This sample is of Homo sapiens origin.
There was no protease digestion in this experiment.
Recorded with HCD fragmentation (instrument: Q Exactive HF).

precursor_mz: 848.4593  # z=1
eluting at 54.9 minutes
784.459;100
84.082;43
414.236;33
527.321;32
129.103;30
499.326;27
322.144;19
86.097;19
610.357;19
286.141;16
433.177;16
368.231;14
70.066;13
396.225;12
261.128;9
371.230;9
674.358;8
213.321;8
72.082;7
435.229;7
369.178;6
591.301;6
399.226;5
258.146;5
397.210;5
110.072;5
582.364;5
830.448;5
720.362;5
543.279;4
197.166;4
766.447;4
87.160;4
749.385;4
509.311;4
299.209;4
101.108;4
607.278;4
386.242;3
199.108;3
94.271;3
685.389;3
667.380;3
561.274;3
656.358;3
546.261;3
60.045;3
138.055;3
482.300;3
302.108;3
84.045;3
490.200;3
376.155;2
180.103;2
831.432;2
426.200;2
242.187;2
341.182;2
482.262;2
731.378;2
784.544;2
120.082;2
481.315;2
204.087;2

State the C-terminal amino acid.
Valine, symbol V.

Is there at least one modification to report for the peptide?
Yes. The peptide carries the following: oxidation on M6.

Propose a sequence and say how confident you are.
KLGDIM[+15.9949]GV
Reliability: firm

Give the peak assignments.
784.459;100 precursor-64
84.082;43 Imm-K-17
414.236;33 b(4)
527.321;32 b(5)
129.103;30 unassigned
499.326;27 a(5)
322.144;19 y(3)
86.097;19 Imm-L/I
610.357;19 b(6)-64
286.141;16 internal LGD
433.177;16 internal GDIM[+15.9949]
368.231;14 unassigned
70.066;13 unassigned
396.225;12 b(4)-18
261.128;9 unassigned
371.230;9 y(4)-64
674.358;8 b(6)
213.321;8 unassigned
72.082;7 Imm-V
435.229;7 y(4)
369.178;6 unassigned
591.301;6 unassigned
399.226;5 internal LGDI
258.146;5 y(3)-64
397.210;5 b(4)-17
110.072;5 unassigned
582.364;5 unassigned
830.448;5 precursor-18
720.362;5 y(7)
543.279;4 y(6)-64
197.166;4 unassigned
766.447;4 unassigned
87.160;4 unassigned
749.385;4 unassigned
509.311;4 b(5)-18
299.209;4 b(3)
101.108;4 a(1)
607.278;4 y(6)
386.242;3 a(4)
199.108;3 unassigned
94.271;3 unassigned
685.389;3 unassigned
667.380;3 b(7)-64
561.274;3 unassigned
656.358;3 unassigned
546.261;3 unassigned
60.045;3 unassigned
138.055;3 unassigned
482.300;3 unassigned
302.108;3 unassigned
84.045;3 unassigned
490.200;3 unassigned
376.155;2 internal DIM[+15.9949]
180.103;2 unassigned
831.432;2 precursor-17
426.200;2 unassigned
242.187;2 b(2)
341.182;2 unassigned
482.262;2 unassigned
731.378;2 b(7)
784.544;2 unassigned
120.082;2 unassigned
481.315;2 unassigned
204.087;2 unassigned

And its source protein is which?
Pre-mRNA-splicing factor ATP-dependent RNA helicase PRP16 (DHX38, Q92620), residues 474 to 481.